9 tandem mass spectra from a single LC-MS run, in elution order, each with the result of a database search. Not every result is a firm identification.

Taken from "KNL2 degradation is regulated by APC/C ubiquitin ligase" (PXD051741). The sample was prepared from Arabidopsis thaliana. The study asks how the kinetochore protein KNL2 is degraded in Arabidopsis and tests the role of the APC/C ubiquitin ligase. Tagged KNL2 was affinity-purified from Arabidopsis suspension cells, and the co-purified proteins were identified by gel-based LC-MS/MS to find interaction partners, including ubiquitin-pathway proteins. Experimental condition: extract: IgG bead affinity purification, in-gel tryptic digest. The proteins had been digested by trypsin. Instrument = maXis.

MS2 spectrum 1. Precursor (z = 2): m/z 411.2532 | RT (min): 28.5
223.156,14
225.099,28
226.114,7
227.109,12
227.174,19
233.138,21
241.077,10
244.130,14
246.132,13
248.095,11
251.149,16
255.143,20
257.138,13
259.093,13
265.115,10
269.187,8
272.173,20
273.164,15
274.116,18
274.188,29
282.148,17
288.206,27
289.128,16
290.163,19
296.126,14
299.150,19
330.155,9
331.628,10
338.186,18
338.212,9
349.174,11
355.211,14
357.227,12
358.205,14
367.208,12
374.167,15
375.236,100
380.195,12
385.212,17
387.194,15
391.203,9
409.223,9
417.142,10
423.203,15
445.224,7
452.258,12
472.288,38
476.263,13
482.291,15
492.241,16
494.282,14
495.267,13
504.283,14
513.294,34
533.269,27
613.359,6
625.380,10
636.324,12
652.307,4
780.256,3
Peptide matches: unassigned

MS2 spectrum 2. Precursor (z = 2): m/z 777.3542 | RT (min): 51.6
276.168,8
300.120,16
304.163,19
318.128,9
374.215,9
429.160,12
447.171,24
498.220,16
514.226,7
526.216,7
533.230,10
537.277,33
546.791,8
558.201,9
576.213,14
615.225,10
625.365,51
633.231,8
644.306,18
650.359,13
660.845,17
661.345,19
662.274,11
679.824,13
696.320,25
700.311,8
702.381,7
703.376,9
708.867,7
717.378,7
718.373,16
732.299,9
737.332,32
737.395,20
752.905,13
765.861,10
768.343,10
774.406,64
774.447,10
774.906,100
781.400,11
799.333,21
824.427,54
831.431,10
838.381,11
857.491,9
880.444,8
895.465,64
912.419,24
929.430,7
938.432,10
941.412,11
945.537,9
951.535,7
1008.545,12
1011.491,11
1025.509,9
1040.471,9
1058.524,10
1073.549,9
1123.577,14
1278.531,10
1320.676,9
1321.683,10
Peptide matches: none found

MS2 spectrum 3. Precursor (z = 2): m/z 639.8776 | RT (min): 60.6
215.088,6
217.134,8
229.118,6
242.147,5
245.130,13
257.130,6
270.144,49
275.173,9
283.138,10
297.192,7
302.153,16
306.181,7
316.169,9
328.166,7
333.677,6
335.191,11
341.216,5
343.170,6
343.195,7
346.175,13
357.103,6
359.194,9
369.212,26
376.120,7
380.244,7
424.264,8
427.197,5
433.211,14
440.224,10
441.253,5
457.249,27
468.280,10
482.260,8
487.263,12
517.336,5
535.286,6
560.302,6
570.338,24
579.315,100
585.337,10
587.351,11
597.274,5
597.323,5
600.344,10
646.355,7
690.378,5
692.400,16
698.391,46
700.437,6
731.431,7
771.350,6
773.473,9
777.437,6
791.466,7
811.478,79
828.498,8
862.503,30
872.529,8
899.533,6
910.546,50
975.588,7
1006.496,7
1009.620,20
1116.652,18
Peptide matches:
  (+42.01)-LNVVIQLPNAR - 0.75
Explained peaks: 811.48: y7, 910.55: y8, 270.14: b2, 698.39: y6, 457.25: y4, 369.21: b3, 570.34: y5, 1009.62: y9, 692.40: b6-NH3, 440.22: y4-NH3, 283.14: int PNA, 468.28: b4, 343.17: y3-NH3, 242.15: a2, 341.22: a3

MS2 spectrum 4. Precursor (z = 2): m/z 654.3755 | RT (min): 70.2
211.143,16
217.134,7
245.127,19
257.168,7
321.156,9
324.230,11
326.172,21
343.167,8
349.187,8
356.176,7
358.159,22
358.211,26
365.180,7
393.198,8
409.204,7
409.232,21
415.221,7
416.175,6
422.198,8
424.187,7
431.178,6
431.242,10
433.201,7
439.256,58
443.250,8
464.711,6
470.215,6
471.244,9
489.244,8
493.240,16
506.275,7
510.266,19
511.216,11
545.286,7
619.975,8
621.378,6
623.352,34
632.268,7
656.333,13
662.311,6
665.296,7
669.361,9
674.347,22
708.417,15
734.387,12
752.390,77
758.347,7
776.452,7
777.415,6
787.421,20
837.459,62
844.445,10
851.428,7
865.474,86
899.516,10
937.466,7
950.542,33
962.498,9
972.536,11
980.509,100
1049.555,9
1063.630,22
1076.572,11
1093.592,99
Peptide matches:
  (+26.02)-FAILESVLPHR - 0.65
Explained peaks: 837.46: y7, 950.54: y8, 358.21: b3, 1063.63: y9, 409.23: y3, 245.13: b2, 708.42: y6, 899.52: b8, 669.36: b6-H2O, 443.25: int ILES, 217.13: a2, 621.38: y5

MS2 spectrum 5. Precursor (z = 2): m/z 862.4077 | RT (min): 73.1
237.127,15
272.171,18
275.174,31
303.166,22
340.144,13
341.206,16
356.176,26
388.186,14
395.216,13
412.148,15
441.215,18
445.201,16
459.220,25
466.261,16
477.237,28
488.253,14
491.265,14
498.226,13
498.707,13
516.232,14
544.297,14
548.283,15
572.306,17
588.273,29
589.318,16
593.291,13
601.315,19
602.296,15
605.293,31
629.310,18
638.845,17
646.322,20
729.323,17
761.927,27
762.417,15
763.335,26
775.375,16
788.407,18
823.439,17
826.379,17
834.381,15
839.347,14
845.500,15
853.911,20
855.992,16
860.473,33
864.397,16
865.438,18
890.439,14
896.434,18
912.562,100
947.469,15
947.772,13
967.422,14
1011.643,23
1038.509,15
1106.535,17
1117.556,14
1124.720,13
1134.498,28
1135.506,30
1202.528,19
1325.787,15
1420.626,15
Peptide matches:
  (+26.02)-IYSSLWNADDWATR - 0.20
  (+26.02)-LYSSLWNADDWATR - 0.20
Explained peaks, assuming the first: 275.17: a2, 1135.51: y9 iso1, 477.24: b4, 1134.50: y9, 763.34: y6, 459.22: b4-H2O, 303.17: b2, 853.91: precursor-NH3++, 572.31: b5-H2O, 834.38: y7, 890.44: b7

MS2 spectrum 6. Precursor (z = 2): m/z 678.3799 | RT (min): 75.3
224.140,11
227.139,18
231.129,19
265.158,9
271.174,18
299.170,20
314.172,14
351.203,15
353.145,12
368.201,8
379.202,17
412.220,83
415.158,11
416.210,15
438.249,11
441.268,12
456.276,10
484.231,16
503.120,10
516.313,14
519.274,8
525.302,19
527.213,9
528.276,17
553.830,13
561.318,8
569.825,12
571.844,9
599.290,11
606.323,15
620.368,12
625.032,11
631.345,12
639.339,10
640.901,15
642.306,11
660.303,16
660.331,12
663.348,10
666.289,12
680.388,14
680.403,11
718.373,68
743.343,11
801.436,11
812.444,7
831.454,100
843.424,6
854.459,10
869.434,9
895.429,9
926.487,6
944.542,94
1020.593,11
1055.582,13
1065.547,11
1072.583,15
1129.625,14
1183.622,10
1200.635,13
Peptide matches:
  (+42.01)-LAGQLLSDLIDR - 0.90
Precursor mass error: -0.3 ppm | Cleavages seen: 6 of 11 | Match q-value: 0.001 | Order taken from the database: L1-A2, G3-Q4, L9-R12
Explained peaks: 831.45: y7, 944.54: y8, 412.22: b4, 718.37: y6, 299.17: int GQL, 525.30: b5, 227.14: b2, 516.31: y4, 1129.63: y10, 1055.58: y9-NH3, 620.37: b6-H2O, 631.35: y5, 1183.62: y11-NH3

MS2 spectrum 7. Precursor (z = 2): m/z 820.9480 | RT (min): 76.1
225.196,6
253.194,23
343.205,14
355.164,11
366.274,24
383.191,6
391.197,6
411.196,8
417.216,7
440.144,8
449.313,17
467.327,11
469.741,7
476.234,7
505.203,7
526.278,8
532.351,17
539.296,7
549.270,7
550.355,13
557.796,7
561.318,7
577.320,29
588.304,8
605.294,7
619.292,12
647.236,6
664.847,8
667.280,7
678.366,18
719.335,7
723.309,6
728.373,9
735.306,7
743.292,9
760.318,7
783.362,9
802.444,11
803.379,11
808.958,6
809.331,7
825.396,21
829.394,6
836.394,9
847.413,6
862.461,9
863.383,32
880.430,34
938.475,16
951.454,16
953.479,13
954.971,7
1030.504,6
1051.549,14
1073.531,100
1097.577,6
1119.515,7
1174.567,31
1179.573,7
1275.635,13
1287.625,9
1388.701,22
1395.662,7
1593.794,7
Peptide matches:
  (+26.02)-LLLTTPLPEPDSYR - 0.35
Explained peaks: 1073.53: y9, 863.38: y7, 1174.57: y10, 366.27: b3, 253.19: b2, 1388.70: y12, 449.31: b4-H2O, 550.36: b5-H2O, 1275.64: y11, 619.29: y5-H2O, 467.33: b4, 225.20: a2

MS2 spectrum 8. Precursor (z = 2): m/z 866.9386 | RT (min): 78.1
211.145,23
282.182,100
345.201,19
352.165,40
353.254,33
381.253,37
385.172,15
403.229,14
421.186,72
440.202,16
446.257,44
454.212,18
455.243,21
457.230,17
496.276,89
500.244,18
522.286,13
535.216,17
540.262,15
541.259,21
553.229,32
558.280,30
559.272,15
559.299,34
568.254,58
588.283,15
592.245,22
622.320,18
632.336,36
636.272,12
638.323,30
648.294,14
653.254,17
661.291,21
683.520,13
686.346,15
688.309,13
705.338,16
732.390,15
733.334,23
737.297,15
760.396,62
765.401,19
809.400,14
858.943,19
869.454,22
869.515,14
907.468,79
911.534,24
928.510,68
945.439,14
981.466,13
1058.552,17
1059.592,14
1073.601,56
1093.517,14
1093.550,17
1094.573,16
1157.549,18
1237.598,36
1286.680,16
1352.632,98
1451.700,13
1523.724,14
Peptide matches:
  (+26.02)-LAAVDGSWFGAWGLEK - 0.90
Precursor mass error: +0.3 ppm | Cleavages seen: 9 of 15 | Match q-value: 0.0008 | Order taken from the database: L1-A2, G6-S7, G10-A11, G13-K16
Explained peaks: 282.18: b3, 1352.63: y12, 496.28: b5, 907.47: y8, 421.19: int SWF, 760.40: y7, 446.26: y4, 381.25: b4, 632.34: y5, 1237.60: y11, 353.25: a4, 211.15: b2, 622.32: b7-H2O, 1093.55: y9, 686.35: y6-NH3, 1451.70: y13

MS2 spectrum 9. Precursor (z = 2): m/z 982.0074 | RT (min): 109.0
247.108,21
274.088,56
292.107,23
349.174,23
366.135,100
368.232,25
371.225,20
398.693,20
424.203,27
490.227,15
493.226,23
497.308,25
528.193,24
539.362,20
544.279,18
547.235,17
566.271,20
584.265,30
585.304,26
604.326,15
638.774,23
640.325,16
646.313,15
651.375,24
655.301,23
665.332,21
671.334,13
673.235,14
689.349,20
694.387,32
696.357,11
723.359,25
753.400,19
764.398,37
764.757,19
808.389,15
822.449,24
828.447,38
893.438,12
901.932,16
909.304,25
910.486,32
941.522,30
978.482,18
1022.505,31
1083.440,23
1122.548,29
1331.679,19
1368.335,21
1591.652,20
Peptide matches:
  (+42.01)-FYNVVVEELPSNVADLL - 0.35
Explained peaks: 828.45: y8, 764.40: b6, 941.52: y9, 665.33: b5, 566.27: b4, 893.44: b7